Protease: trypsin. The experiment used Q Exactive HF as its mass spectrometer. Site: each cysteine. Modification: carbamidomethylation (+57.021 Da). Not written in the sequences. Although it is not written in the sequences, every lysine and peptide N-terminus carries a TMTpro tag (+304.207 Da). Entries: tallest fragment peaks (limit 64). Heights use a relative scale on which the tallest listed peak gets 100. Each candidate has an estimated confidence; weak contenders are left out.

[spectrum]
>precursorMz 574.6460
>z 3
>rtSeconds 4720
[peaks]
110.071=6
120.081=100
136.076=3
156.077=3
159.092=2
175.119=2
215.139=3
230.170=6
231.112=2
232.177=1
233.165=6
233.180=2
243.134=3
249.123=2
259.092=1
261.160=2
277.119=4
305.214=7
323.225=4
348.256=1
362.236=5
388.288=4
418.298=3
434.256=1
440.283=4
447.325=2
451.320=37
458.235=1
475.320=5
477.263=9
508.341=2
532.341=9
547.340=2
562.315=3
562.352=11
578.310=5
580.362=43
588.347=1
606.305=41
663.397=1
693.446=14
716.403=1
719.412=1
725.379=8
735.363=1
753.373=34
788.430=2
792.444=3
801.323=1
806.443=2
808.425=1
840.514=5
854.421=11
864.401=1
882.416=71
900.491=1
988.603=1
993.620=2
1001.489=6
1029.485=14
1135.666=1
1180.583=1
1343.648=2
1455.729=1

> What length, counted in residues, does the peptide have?
Number of residues: 9.

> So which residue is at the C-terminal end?
Lysine, K.

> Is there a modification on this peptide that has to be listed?
No modifications to list.

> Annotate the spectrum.
y1 +K 451.32, y2 +E 580.36, y3 +L 693.45, y4 +F 840.51, b1 +G 362.24, b2 +D 477.26, b3 +E 606.31, b4 +F 753.37, b5 +E 882.42, b6 +F 1029.49, y2-18 562.35, b4-18 735.36, b5-18 864.40, a3 578.31, a4 725.38, a5 854.42, a6 1001.49, int LE-28 215.14, int FL-28 233.17, int LE 243.13, int EF-28 249.12, int FL 261.16, int EF 277.12, F immonium 120.08, cleaved tag 305.21

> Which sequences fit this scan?
GDEFEFLEK
Confidence in the match: very strong, 99%
Also possible: n/a